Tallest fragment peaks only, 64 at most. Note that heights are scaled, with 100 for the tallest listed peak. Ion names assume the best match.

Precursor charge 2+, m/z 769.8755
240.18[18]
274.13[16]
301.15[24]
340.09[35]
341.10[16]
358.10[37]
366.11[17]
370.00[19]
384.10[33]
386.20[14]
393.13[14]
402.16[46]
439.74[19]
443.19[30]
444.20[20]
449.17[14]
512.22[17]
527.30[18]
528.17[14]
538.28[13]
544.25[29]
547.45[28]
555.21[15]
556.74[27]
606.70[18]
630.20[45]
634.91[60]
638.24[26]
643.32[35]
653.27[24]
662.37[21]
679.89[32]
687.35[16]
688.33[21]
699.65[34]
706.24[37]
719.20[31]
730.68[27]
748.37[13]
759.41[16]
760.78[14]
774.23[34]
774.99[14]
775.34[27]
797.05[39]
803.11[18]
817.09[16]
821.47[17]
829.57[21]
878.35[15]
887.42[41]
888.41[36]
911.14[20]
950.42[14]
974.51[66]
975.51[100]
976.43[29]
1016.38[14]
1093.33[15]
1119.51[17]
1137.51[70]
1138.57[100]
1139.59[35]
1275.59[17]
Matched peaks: 386.20 is y3 +PNR, 443.19 is y4 +G, 544.25 is y5 +T, 643.32 is y6 +V, 774.23 is y7 +M, 887.42 is y8 +L, 974.51 is y9 +S, 1137.51 is y10 +Y, 688.33 is y12^2+ +TH, 402.16 is b3 +YTH, 527.30 is y5-NH3, 1119.51 is y10-H2O, 384.10 is b3-H2O, 878.35 is b7-H2O, 760.78 is precursor-H2O^2+
Hits:
* YTHYSLMVTGPNR (0.99)
Modifications: none; Chemical formula: C68H103N19O20S; Calculated monoisotopic mass: 1537.7347 Da; Mass error: +1.1 ppm; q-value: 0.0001; From protein: Ferritin and Dps (Tery_2787, Q110V6); Position in protein: 30-42; Organism: Trichodesmium erythraeum; Measured neutral mass: 1537.736 Da; Stretches of unproven order: T2-H3, P11-R13

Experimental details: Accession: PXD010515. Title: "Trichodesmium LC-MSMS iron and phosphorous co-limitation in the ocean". The specimen is from Trichodesmium erythraeum IMS101. Sample conditions: strain: IMS101. Protein cleavage by trypsin. The mass spectrometer used for acquisition was Orbitrap Fusion. Expect fragment mass errors of up to 0.5 m/z.